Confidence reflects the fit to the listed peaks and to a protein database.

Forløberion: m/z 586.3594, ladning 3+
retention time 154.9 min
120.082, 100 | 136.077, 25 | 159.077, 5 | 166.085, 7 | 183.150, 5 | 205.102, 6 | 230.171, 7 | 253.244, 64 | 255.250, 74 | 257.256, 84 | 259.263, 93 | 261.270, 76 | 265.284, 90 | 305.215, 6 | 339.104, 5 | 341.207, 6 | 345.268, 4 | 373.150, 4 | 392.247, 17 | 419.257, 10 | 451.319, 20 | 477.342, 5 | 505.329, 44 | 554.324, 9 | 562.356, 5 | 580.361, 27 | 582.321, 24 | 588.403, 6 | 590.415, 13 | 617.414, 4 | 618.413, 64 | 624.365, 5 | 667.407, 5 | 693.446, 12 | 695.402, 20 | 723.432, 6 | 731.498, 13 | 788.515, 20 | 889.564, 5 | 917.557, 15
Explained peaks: 451.319 [y1], 580.361 [y2], 693.446 [y3], 392.247 [b1], 505.329 [b2], 618.413 [b3], 731.498 [b4], 788.515 [b5], 917.557 [b6], 562.356 [y2-H2O], 590.415 [a3], 889.564 [a6], 120.082 [imm. F], 305.215 [intact tag]
Possible peptides: {"[TMTpro]-SILIGEFLEK[TMTpro]": "99%"}
Molecular formula: C70[13C]14H139N13[15N]4O22
Calculated monoisotopic mass: 1756.0632 Da
Matched intensity: 36%
Cleavages seen: 9 of 9
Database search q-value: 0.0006
Stretches of unproven order: none

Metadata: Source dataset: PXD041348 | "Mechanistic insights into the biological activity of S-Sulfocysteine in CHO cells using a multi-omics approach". The specimen is from Cricetulus griseus. Conditions of this sample: run type: fraction series; strain: CHO-K1 GS; material: cells; extract: tryptic peptides, high pH reversed-phase fraction; fraction: fraction 3. The peptides come from proteins digested with trypsin. The experiment used timsTOF Pro as its mass spectrometer.